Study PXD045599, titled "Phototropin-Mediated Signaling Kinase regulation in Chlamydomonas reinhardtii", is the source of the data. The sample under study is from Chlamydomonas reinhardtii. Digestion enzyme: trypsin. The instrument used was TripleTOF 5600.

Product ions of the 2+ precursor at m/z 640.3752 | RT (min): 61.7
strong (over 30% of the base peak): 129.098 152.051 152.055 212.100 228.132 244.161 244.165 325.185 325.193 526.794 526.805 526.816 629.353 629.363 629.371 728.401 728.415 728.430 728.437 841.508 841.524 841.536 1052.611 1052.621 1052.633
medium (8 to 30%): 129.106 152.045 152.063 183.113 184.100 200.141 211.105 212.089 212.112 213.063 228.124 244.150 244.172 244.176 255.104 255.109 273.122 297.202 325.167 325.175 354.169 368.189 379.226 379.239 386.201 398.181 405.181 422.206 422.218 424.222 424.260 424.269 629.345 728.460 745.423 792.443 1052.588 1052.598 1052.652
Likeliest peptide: LNPNIVGQSIPK
Assignment confidence: near certain
Modified residues: none | Monoisotopic mass: 1278.7296 Da | Intensity explained: 26% | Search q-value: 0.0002 | Order not shown by the fragments: L1-N2, G7-I10, P11-K12
Identified fragments: a2 (200.141), b2-NH3 (211.105), b2 (228.132), y2 (244.165), b3 (325.185), internal GQSI (386.201), b4-NH3 (422.206), y10^2+ (526.805), y6 (629.363), y7 (728.430), y8 (841.508), y10 (1052.611)